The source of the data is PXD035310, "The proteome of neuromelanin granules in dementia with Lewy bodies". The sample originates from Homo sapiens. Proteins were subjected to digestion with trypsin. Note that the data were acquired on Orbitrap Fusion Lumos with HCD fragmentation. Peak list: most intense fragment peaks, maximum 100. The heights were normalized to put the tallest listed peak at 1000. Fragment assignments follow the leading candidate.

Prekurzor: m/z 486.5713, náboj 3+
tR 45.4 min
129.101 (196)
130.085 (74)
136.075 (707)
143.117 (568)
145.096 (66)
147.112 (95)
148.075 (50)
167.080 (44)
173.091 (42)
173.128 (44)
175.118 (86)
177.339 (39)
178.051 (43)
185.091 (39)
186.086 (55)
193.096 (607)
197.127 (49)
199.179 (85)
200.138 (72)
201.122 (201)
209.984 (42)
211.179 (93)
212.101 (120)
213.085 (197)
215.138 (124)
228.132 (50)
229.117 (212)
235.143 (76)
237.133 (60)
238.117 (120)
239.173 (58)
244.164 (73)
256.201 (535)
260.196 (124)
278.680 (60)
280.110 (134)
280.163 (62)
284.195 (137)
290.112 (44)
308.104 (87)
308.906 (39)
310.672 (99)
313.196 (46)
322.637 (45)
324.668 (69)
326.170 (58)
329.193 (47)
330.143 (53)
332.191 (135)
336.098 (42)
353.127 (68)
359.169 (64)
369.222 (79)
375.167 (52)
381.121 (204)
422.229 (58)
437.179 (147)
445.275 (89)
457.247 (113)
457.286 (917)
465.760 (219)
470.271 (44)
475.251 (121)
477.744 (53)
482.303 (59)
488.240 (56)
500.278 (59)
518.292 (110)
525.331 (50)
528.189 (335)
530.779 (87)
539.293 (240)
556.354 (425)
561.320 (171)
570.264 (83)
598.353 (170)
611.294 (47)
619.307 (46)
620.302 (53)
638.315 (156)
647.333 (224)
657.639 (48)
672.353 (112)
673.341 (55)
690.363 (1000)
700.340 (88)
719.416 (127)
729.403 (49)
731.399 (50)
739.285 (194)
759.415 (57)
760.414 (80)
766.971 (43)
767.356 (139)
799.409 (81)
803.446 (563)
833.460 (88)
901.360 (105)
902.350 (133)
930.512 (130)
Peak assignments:
147.112: y1
244.164: y2
457.286: y4
556.354: y5
278.680: y5 2+
719.416: y6
833.460: y7
930.512: y8
465.760: y8 2+
539.293: y9 2+
619.307: y10 2+
381.121: b2
528.189: b3
739.285: b5
902.350: b6
129.101: y1-H2O
130.085: y1-NH3
457.247: y8-NH3 2+
530.779: y9-NH3 2+
193.096: a1
353.127: a2
313.196: int. VGR
359.169: int. FPN
375.167: int. PNY
136.075: immonium Y
Putative peptide: [Carbamidomethyl]-YC[Carbamidomethyl]FPNYVGRPK [highly likely]
Modified residues: carbamidomethylation on the N-terminus and carbamidomethylation on C2; Bond coverage: 9 of 10; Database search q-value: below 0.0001; Observed mass: 1456.692 Da; Stretches of unproven order: G8-R9